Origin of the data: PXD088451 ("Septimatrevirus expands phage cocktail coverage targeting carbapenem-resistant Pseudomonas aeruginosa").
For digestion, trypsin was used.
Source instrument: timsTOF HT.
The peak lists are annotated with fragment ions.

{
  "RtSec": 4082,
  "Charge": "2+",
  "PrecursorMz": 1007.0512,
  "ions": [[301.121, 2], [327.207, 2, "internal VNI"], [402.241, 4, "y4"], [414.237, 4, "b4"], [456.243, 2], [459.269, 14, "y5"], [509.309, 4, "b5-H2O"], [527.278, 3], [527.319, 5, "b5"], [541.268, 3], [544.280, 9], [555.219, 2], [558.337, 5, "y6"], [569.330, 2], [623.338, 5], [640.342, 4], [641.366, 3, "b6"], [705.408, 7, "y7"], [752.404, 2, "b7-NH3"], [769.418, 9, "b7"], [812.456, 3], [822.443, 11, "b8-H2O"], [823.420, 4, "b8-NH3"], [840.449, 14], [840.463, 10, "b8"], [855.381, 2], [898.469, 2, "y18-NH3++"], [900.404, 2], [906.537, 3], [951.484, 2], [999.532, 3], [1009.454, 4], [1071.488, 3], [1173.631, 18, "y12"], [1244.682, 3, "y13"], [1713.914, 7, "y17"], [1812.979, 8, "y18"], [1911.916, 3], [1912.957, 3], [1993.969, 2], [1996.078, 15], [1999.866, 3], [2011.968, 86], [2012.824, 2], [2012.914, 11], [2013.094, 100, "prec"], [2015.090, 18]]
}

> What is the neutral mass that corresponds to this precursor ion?
2012.088 Da [(m/z − 1.00728) × 2].

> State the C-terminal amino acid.
Residue: arginine (R).

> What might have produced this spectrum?
#1 VTVNINQAPGNTVFVGGAVR (confidence 99%)

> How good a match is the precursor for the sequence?
Compared with the calculated m/z (1007.0474), the error amounts to +3.7 ppm.

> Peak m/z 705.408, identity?
m/z 705.408 is y7: the last 7 residues (FVGGAVR), charge 1+.

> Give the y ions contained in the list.
y4, y5, y6, y7, y12, y13, y17 and y18.